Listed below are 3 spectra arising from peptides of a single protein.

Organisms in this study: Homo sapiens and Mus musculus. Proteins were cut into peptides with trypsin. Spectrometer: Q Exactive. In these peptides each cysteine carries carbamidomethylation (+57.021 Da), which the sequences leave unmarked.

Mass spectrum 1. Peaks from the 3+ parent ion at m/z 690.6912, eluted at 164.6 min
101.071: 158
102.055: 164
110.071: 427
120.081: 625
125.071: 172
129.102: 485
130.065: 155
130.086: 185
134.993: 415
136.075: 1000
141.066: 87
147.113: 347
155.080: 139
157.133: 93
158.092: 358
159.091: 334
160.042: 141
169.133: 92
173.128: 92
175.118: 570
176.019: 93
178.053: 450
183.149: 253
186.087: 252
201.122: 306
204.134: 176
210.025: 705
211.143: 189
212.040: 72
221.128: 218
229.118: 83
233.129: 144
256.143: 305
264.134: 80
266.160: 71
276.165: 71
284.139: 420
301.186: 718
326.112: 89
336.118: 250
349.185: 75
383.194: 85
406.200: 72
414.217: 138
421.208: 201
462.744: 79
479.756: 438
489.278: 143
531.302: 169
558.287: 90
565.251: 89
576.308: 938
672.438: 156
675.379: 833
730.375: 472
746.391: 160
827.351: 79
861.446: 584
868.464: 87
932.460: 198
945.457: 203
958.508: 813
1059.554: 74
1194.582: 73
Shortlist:
1) LPYTTPGPPSTPWVSNVTR, 0.99
Annotated peaks:
101.071: 158 unknown
102.055: 164 unknown
110.071: 427 unknown
120.081: 625 unknown
125.071: 172 unknown
129.102: 485 unknown
130.065: 155 unknown
130.086: 185 unknown
134.993: 415 unknown
136.075: 1000 immonium Y
141.066: 87 unknown
147.113: 347 unknown
155.080: 139 internal-PG
157.133: 93 unknown
158.092: 358 y1-NH3
159.091: 334 immonium W
160.042: 141 unknown
169.133: 92 unknown
173.128: 92 internal-VT-CO
175.118: 570 y1
176.019: 93 unknown
178.053: 450 unknown
183.149: 253 a2
186.087: 252 unknown
201.122: 306 internal-VT
204.134: 176 unknown
210.025: 705 unknown
211.143: 189 b2
212.040: 72 unknown
221.128: 218 unknown
229.118: 83 unknown
233.129: 144 unknown
256.143: 305 internal-PW-CO
264.134: 80 unknown
266.160: 71 unknown
276.165: 71 y2
284.139: 420 internal-PW
301.186: 718 unknown
326.112: 89 unknown
336.118: 250 unknown
349.185: 75 internal-PGPP
383.194: 85 internal-PPST
406.200: 72 unknown
414.217: 138 unknown
421.208: 201 unknown
462.744: 79 unknown
479.756: 438 y8^2
489.278: 143 y4
531.302: 169 unknown
558.287: 90 b5-H2O
565.251: 89 unknown
576.308: 938 b5
672.438: 156 unknown
675.379: 833 y6
730.375: 472 b7
746.391: 160 unknown
827.351: 79 unknown
861.446: 584 y7
868.464: 87 unknown
932.460: 198 unknown
945.457: 203 unknown
958.508: 813 y8
1059.554: 74 y9
1194.582: 73 unknown

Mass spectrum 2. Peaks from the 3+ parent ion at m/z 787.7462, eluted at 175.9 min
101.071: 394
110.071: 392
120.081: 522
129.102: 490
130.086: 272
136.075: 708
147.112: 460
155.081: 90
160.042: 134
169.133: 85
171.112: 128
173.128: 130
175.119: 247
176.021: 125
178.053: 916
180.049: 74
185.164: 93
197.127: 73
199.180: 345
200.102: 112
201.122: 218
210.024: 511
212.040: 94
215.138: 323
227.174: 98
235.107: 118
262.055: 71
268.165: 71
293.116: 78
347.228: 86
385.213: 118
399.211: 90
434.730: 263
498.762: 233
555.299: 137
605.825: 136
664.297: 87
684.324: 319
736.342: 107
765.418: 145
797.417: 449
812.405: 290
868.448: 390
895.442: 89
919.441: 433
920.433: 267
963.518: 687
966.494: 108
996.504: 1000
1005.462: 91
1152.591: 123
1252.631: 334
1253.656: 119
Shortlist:
1) DIRPSDIAQITSTPTSSMLTVK, 0.99
Annotated peaks:
101.071: 394 immonium Q
110.071: 392 unknown
120.081: 522 unknown
129.102: 490 y1-H2O
130.086: 272 y1-NH3
136.075: 708 unknown
147.112: 460 y1
155.081: 90 unknown
160.042: 134 unknown
169.133: 85 unknown
171.112: 128 unknown
173.128: 130 unknown
175.119: 247 unknown
176.021: 125 unknown
178.053: 916 unknown
180.049: 74 unknown
185.164: 93 unknown
197.127: 73 unknown
199.180: 345 unknown
200.102: 112 unknown
201.122: 218 a2
210.024: 511 unknown
212.040: 94 unknown
215.138: 323 unknown
227.174: 98 unknown
235.107: 118 unknown
262.055: 71 unknown
268.165: 71 unknown
293.116: 78 unknown
347.228: 86 y3
385.213: 118 b3
399.211: 90 b7^2
434.730: 263 b8^2
498.762: 233 b9^2
555.299: 137 b10^2
605.825: 136 b11^2
664.297: 87 unknown
684.324: 319 b6
736.342: 107 unknown
765.418: 145 y7
797.417: 449 b7
812.405: 290 unknown
868.448: 390 b8
895.442: 89 unknown
919.441: 433 unknown
920.433: 267 unknown
963.518: 687 y9
966.494: 108 unknown
996.504: 1000 b9
1005.462: 91 unknown
1152.591: 123 unknown
1252.631: 334 y12
1253.656: 119 unknown

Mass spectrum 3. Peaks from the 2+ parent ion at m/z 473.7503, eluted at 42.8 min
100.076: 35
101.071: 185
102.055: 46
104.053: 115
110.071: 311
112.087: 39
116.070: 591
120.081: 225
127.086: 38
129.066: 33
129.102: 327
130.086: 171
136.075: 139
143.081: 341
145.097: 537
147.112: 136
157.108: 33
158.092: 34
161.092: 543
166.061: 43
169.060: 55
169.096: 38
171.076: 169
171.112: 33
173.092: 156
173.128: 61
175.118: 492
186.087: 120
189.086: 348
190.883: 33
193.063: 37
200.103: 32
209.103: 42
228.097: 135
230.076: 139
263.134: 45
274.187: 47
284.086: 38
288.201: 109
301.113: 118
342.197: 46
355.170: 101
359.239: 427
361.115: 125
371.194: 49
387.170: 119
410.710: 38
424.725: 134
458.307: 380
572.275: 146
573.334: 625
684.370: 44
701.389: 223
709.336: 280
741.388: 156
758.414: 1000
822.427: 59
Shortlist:
1) STGQDVALR, 0.99
Annotated peaks:
100.076: 35 unknown
101.071: 185 immonium Q
102.055: 46 unknown
104.053: 115 unknown
110.071: 311 unknown
112.087: 39 immonium R-NH3
116.070: 591 unknown
120.081: 225 unknown
127.086: 38 unknown
129.066: 33 unknown
129.102: 327 unknown
130.086: 171 unknown
136.075: 139 unknown
143.081: 341 unknown
145.097: 537 unknown
147.112: 136 unknown
157.108: 33 y1-H2O
158.092: 34 y1-NH3
161.092: 543 a2
166.061: 43 unknown
169.060: 55 unknown
169.096: 38 unknown
171.076: 169 b2-H2O
171.112: 33 internal-VA
173.092: 156 unknown
173.128: 61 unknown
175.118: 492 y1
186.087: 120 internal-GQ
189.086: 348 b2
190.883: 33 unknown
193.063: 37 unknown
200.103: 32 unknown
209.103: 42 unknown
228.097: 135 b3-H2O
230.076: 139 unknown
263.134: 45 unknown
274.187: 47 unknown
284.086: 38 unknown
288.201: 109 y2
301.113: 118 internal-GQD
342.197: 46 y6-H2O^2
355.170: 101 unknown
359.239: 427 y3
361.115: 125 unknown
371.194: 49 y7-NH3^2
387.170: 119 unknown
410.710: 38 unknown
424.725: 134 unknown
458.307: 380 y4
572.275: 146 unknown
573.334: 625 y5
684.370: 44 y6-NH3
701.389: 223 y6
709.336: 280 unknown
741.388: 156 y7-NH3
758.414: 1000 y7
822.427: 59 unknown

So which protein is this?
Titin (Ttn, A2ASS6, Mus musculus).